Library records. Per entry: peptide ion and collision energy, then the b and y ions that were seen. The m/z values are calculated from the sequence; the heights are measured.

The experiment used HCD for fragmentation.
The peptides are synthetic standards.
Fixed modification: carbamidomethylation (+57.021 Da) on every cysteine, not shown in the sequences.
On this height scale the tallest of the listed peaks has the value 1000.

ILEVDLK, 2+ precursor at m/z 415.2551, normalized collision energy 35
> 147.113,440 <y1>
> 227.175,210 <b2>
> 260.197,1000 <y2>
> 356.218,40 <b3>
> 375.224,400 <y3>
> 474.292,280 <y4>
> 570.313,30 <b5>
> 603.335,510 <y5>
> 716.419,420 <y6>

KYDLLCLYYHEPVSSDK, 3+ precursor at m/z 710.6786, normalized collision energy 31
> 147.113,180 <y1>
> 262.140,120 <y2>
> 292.166,70 <b2>
> 316.666,10 <y6^2>
> 317.184,10 <b5^2>
> 349.172,150 <y3>
> 397.199,30 <b6^2>
> 407.193,90 <b3>
> 436.204,320 <y4>
> 449.717,190 <y8^2>
> 520.277,70 <b4>
> 531.249,90 <y9^2>
> 535.272,50 <y5>
> 612.780,50 <y10^2>
> 632.325,1000 <y6>
> 669.322,60 <y11^2>
> 685.334,100 <b10^2>
> 749.338,190 <y12^2>
> 749.855,300 <b11^2>
> 761.368,300 <y7>
> 793.391,130 <b6>
> 798.382,40 <b12^2>
> 805.880,170 <y13^2>
> 847.916,40 <b13^2>
> 862.422,120 <y14^2>
> 898.427,390 <y8>
> 906.475,180 <b7>
> 919.935,220 <y15^2>
> 992.461,50 <b16^2>
> 1001.467,230 <y16^2>
> 1061.490,260 <y9>
> 1069.539,140 <b8>
> 1224.553,190 <y10>
> 1232.602,160 <b9>
> 1337.637,80 <y11>
> 1369.661,10 <b10>
> 1497.668,80 <y12>
> 1498.703,80 <b11>
> 1610.752,20 <y13>

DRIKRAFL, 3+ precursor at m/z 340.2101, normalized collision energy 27
> 132.102,392 <y1>
> 272.135,114 <b2>
> 279.170,38 <y2>
> 335.211,279 <b5^2>
> 370.730,342 <b6^2>
> 374.247,25 <y6^2>
> 385.219,25 <b3>
> 444.264,1000 <b7^2>
> 506.309,114 <y4>
> 513.314,13 <b4>
> 634.404,63 <y5>

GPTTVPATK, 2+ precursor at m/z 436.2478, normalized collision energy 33
> 147.113,170 <y1>
> 155.081,200 <b2>
> 208.629,10 <y4^2>
> 248.160,180 <y2>
> 256.129,60 <b3>
> 319.198,60 <y3>
> 407.737,40 <y8^2>
> 416.250,1000 <y4>
> 515.319,170 <y5>
> 616.366,210 <y6>
> 717.414,230 <y7>

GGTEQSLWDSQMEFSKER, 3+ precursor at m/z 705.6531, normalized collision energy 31
> 115.050,50 <b2>
> 175.119,470 <y1>
> 216.098,460 <b3>
> 304.162,170 <y2>
> 333.682,70 <y5^2>
> 345.140,150 <b4>
> 398.203,60 <y6^2>
> 432.257,100 <y3>
> 463.724,80 <y7^2>
> 473.199,50 <b5>
> 519.289,350 <y4>
> 527.753,40 <y8^2>
> 560.231,50 <b6>
> 571.269,440 <y9^2>
> 628.782,510 <y10^2>
> 666.357,570 <y5>
> 721.822,1000 <y11^2>
> 778.364,470 <y12^2>
> 795.400,620 <y6>
> 821.880,640 <y13^2>
> 859.394,40 <b8>
> 885.909,220 <y14^2>
> 906.399,40 <b16^2>
> 926.440,760 <y7>
> 950.431,130 <y15^2>
> 1054.499,250 <y8>
> 1141.531,470 <y9>
> 1256.558,660 <y10>
> 1442.637,250 <y11>

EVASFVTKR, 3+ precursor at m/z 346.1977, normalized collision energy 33
> 175.119,810 <y1>
> 202.634,10 <y3^2>
> 252.169,80 <y4^2>
> 303.214,170 <y2>
> 325.703,220 <y5^2>
> 369.219,250 <y6^2>
> 404.262,900 <y3>
> 404.737,90 <y7^2>
> 503.330,1000 <y4>
> 650.398,370 <y5>
> 737.430,200 <y6>
> 808.468,20 <y7>

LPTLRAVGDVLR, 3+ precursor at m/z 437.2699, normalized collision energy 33
> 175.119,130 <y1>
> 211.144,20 <b2>
> 288.203,30 <y2>
> 387.271,190 <y3>
> 443.267,30 <y8^2>
> 499.809,230 <y9^2>
> 502.298,20 <y4>
> 550.333,980 <y10^2>
> 559.320,100 <y5>
> 598.859,1000 <y11^2>
> 658.388,30 <y6>
> 729.425,70 <y7>
> 1022.599,20 <b10>

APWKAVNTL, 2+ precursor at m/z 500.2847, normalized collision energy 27
> 132.102,150 <y1>
> 169.097,180 <b2>
> 233.150,280 <y2>
> 347.193,50 <y3>
> 355.176,50 <b3>
> 384.214,30 <b7^2>
> 416.240,20 <y7^2>
> 434.737,160 <b8^2>
> 464.766,1000 <y8^2>
> 483.271,70 <b4>
> 517.298,20 <y5>
> 554.309,70 <b5>
> 645.393,110 <y6>
> 653.377,180 <b6>
> 767.420,260 <b7>
> 831.472,390 <y7>
> 868.468,220 <b8>
> 928.525,60 <y8>

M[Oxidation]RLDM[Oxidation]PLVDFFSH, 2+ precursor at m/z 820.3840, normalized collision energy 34
> 156.077,1000 <y1>
> 243.109,620 <y2>
> 304.144,20 <b2>
> 388.675,20 <b6^2>
> 390.177,130 <y3>
> 445.217,50 <b7^2>
> 494.751,30 <b8^2>
> 532.255,130 <b4>
> 537.246,120 <y4>
> 552.265,30 <b9^2>
> 652.273,80 <y5>
> 679.290,100 <b5>
> 751.341,30 <y6>
> 889.427,30 <b7>
> 961.478,40 <y8>
> 988.495,20 <b8>
> 1103.522,90 <b9>
> 1250.591,30 <b10>
> 1397.659,20 <b11>
> 1484.691,20 <b12>

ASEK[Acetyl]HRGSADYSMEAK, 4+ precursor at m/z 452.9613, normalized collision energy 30
> 147.113,90 <y1>
> 159.076,30 <b2>
> 218.150,180 <y2>
> 239.620,20 <y4^2>
> 283.136,20 <y5^2>
> 347.193,100 <y3>
> 361.172,10 <b10^3>
> 448.223,40 <b8^2>
> 478.233,230 <y4>
> 483.741,50 <b9^2>
> 541.255,1000 <b10^2>
> 565.265,190 <y5>
> 595.283,20 <b5>
> 622.786,150 <b11^2>
> 666.302,60 <b12^2>
> 728.328,10 <y6>
> 1081.502,40 <b10>

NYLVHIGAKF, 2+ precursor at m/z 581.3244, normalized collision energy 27
> 166.086,120 <y1>
> 278.114,500 <b2>
> 294.181,100 <y2>
> 336.695,40 <y6^2>
> 365.218,30 <y3>
> 386.229,40 <y7^2>
> 391.198,470 <b3>
> 422.240,170 <y4>
> 490.266,90 <b4>
> 498.785,60 <b9^2>
> 524.303,250 <y9^2>
> 535.324,170 <y5>
> 627.325,100 <b5>
> 672.383,490 <y6>
> 740.409,120 <b6>
> 771.451,610 <y7>
> 797.430,40 <b7>
> 868.468,150 <b8>
> 884.535,1000 <y8>
> 996.562,40 <b9>
> 1047.599,40 <y9>